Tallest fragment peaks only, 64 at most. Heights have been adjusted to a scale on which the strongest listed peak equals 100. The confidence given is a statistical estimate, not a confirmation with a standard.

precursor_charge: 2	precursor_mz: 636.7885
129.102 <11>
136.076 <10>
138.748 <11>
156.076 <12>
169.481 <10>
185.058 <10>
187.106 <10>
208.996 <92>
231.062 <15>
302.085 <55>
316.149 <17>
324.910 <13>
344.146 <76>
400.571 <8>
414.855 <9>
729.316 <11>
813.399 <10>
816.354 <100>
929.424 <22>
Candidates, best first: {"DDLISQEQTSH": "99%"}
Modified residues: none | Theoretical neutral mass: 1271.5630 Da | Error: -0.4 ppm | Share of listed intensity explained: 51% | Cleavages seen: 6 of 10 | Cleavage: one end was not made by the enzyme
Matched peaks:
156.076 → y1
729.316 → y6
816.354 → y7
231.062 → b2
344.146 → b3
929.424 → b8
316.149 → a3

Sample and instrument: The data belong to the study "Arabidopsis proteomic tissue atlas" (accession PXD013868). Sample from Arabidopsis thaliana. Conditions of this sample: strain: Columbia-0; genotype: wild type. Digestion protease: trypsin. Instrument: Q Exactive HF, HCD.